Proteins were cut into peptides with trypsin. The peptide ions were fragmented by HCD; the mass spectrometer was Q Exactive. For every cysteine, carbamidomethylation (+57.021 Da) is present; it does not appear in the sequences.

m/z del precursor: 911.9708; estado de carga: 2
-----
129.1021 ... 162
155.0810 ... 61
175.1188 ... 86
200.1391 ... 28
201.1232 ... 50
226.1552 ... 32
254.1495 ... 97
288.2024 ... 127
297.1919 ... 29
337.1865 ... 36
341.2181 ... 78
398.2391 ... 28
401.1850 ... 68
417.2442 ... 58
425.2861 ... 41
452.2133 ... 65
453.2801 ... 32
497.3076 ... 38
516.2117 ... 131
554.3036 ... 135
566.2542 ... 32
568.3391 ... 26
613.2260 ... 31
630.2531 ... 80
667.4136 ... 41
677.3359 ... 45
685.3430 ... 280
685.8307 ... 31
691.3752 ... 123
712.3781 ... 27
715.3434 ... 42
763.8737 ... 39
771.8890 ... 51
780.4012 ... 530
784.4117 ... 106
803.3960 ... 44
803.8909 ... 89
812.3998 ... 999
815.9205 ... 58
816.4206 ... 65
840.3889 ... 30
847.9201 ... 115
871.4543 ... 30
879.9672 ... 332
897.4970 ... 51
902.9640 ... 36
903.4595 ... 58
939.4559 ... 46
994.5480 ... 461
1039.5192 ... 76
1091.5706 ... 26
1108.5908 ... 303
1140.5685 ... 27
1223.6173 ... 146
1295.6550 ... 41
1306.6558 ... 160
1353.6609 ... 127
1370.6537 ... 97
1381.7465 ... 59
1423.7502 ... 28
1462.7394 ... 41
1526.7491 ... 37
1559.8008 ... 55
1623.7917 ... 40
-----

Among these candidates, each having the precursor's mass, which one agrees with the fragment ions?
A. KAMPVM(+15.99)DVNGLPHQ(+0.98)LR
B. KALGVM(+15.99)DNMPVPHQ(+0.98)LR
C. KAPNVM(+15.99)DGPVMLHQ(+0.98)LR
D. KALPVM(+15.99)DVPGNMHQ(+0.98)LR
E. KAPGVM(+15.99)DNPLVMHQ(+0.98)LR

E. The b and y ions that match come to 8 for A, 8 for B, 13 for C, 9 for D and 22 for E.

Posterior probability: 99%
Ion assignments: 155.08: int. PG | 175.12: y1 | 200.14: b2 | 254.15: int. PGV | 288.20: y2 | 297.19: b3 | 337.19: b4-NH3 | 401.19: int. PGVM(+15.99) | 417.24: y3 | 425.29: a5 | 453.28: b5 | 516.21: int. PGVM(+15.99)D | 554.30: y4 | 630.25: int. PGVM(+15.99)DN | 685.34: y5 | 685.83: y11++ | 715.34: b7 | 763.87: y13++ | 780.40: y14-CH4SO++ | 784.41: y6 | 803.40: y14-H2O++ | 803.89: y14-NH3++ | 812.40: y14++ | 815.92: y15-CH4SO++ | 816.42: y15-CH4SO++ iso1 | 847.92: y15++ | 879.97: precursor-CH4SO++ | 897.50: y7 | 902.96: precursor-H2O++ | 903.46: precursor-NH3++ | 994.55: y8 | 1039.52: b10 | 1091.57: y9-NH3 | 1108.59: y9 | 1223.62: y10 | 1306.66: y11-CH4SO | 1370.65: y11 | 1462.74: y13-CH4SO | 1526.75: y13 | 1559.80: y14-CH4SO | 1623.79: y14